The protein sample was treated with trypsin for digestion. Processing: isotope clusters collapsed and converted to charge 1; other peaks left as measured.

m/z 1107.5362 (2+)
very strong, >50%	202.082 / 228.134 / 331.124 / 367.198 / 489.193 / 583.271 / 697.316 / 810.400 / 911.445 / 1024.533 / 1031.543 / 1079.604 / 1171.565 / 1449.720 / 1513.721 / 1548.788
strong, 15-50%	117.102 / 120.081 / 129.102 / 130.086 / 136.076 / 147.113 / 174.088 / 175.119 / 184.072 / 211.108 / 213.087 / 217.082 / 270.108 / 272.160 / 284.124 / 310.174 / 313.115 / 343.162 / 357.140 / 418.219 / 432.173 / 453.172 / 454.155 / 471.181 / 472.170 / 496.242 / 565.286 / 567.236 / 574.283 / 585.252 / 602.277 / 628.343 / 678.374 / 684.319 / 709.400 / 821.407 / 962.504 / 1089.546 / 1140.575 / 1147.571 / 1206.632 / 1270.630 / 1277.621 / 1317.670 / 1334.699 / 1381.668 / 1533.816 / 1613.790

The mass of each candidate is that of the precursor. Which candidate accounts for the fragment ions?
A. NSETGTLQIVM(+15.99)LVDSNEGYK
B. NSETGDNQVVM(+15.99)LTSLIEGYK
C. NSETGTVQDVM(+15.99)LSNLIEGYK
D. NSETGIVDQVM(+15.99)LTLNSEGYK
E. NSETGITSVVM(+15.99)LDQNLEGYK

Candidate D, NSETGIVDQVM(+15.99)LTLNSEGYK. b and y ions with a match: 9 for A, 8 for B, 8 for C, 17 for D and 9 for E.

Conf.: secure
Fragment ions:
129.102  y1-H2O
130.086  y1-NH3
136.076  imm(Y)
147.113  y1
174.088  a2
184.072  b2-H2O
202.082  b2
217.082  int SE
228.134  int QV
272.160  int TGI
310.174  y2
313.115  b3-H2O
331.124  b3
343.162  int VDQ
367.198  y3
432.173  b4
471.181  b5-H2O
472.170  b5-NH3
489.193  b5
496.242  y4
574.283  a6
583.271  y5
585.252  b6-NH3
602.277  b6
684.319  b7-NH3
697.316  y6
810.400  y7
911.445  y8
1024.533  y9
1171.565  y10
1206.632  y11-CH4SO
1270.630  y11
1334.699  y12-CH4SO
1381.668  y12-NH3
1449.720  y13-CH4SO
1513.721  y13
1548.788  y14-CH4SO
1613.790  b15-H2O